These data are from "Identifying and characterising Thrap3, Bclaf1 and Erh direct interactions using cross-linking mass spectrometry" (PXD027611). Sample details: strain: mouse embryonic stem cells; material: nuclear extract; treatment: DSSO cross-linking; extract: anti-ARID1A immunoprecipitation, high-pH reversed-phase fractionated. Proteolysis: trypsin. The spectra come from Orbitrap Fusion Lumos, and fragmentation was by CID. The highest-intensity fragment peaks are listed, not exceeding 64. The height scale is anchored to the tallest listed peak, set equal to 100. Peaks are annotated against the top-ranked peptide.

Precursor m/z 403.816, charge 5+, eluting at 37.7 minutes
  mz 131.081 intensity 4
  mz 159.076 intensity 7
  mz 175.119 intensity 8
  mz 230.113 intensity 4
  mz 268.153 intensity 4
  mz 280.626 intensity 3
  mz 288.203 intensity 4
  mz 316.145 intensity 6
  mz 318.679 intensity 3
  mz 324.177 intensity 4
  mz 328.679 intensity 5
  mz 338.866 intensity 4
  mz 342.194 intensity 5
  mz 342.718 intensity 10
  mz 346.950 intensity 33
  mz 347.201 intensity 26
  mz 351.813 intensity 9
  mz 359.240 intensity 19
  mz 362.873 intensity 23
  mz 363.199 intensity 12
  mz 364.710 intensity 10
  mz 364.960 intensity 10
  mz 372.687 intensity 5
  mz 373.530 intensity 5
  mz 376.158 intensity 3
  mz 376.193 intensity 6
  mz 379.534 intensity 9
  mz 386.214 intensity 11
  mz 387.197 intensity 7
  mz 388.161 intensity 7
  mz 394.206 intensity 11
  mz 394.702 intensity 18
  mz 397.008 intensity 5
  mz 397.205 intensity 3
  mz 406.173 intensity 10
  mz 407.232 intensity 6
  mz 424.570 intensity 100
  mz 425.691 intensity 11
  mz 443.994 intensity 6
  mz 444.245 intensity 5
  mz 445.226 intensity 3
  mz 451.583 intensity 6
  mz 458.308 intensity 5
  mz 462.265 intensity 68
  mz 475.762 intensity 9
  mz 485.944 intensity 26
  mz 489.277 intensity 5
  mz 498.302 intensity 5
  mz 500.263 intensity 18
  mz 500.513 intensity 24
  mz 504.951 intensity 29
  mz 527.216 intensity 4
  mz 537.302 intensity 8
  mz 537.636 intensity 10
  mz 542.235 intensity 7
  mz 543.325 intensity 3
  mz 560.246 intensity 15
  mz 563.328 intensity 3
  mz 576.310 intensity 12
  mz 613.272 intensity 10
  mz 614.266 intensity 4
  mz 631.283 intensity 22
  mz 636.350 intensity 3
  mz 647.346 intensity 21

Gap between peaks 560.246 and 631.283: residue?
The peaks are 71.037 apart, matching alanine (A) with residue mass 71.037.

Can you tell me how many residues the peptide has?
The peptide has 18 residues.

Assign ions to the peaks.
y1 +R (175.12), y7++ (407.23), y8++ +H (475.76), y9+++ +H (363.20), y11++ +AI (636.35), y11+++ (424.57), y12+++ +I (462.27), y13+++ +A (485.94), y14+++ +G (504.95), y15+++ +P (537.30), b3 +QNY (406.17), b5 +PG (560.25), b6 +A (631.28), b3-H2O (388.16), b5-H2O (542.24), b6-H2O (613.27), y15+++ 13C (537.64)

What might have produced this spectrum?
QNYPGAIAIHHPNVAEKR, probability 99%

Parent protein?
Protease 1 (P15636, Achromobacter lyticus), residues 344 to 361.

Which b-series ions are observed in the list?
b3, b5 and b6.

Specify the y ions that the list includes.
y1, y7, y8, y9, y11, y12, y13, y14 and y15.